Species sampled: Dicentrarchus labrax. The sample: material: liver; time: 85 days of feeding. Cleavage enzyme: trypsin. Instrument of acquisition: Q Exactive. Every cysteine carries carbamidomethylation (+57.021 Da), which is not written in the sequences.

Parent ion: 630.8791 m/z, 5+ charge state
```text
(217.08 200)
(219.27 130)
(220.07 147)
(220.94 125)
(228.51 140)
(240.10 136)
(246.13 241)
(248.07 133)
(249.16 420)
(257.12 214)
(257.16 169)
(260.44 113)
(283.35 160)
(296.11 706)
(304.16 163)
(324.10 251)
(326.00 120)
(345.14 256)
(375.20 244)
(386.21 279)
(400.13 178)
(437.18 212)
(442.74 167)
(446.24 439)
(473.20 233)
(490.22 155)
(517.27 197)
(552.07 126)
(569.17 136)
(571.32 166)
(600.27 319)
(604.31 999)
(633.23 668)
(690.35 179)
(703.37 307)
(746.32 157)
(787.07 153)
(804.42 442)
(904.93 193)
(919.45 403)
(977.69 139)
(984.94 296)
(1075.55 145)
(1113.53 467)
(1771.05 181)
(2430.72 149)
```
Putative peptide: TDQQCICYLCSVDEHKGHDTVSAAAER 99%
Mods: only the fixed ones
Monoisotopic mass: 3149.3601 Da
Bonds covered: 16 of 26
Neutral mass: 3149.359 Da
Order taken from the database: T1-D2, C7-L9, S11-K16, G17-H18, E26-R27
Fragment matches: {"y2": 304.16, "y3": 375.20, "y4": 446.24, "y5": 517.27, "y6": 604.31, "y7": 703.37, "y8": 804.42, "y9": 919.45, "y11": 1113.53, "y17^2+": 904.93, "y18^2+": 984.94, "b2": 217.08, "b3": 345.14, "b4": 473.20, "b5": 633.23, "b6": 746.32, "int. CS-CO": 220.07, "int. CS": 248.07, "int. QQ": 257.12, "int. CY-CO": 296.11, "int. CY": 324.10, "int. ICY": 437.18}